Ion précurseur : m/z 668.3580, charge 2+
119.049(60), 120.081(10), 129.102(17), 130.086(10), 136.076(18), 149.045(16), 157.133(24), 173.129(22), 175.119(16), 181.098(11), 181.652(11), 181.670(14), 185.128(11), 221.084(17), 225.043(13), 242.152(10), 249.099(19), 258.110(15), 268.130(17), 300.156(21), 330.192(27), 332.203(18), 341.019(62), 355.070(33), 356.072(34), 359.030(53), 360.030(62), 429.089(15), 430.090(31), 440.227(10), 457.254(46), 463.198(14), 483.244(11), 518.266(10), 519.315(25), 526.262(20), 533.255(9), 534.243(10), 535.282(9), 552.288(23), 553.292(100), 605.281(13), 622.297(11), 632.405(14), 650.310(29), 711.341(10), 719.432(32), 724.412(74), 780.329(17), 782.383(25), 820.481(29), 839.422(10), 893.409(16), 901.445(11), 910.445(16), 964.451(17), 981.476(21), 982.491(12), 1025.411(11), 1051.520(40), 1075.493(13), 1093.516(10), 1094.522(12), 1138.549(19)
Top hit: IGLAAQAYSSAQR (confidence 90%)
Mods: none
Elemental formula: C57H94N18O19
Theoretical neutral mass: 1334.6943 Da
Explained intensity: 10%
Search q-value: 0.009
Source protein: Probable acyl-CoA dehydrogenase FadE13 (fadE13, O86319)
Position in protein: 244-256
Organism: Mycobacterium tuberculosis
Marked peaks: 175.119: y1 | 711.341: y6 | 782.383: y7 | 910.445: y8 | 981.476: y9 | 893.409: y8-NH3 | 964.451: y9-NH3 | 136.076: imm. Y

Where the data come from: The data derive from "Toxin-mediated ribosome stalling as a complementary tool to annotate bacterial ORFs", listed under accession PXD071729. Species of origin: Mycobacterium tuberculosis H37Rv. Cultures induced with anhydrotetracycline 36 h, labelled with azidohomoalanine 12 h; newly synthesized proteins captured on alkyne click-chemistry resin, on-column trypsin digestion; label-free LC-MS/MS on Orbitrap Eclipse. The enzyme used for digestion was trypsin. The peptides were measured on Orbitrap Eclipse.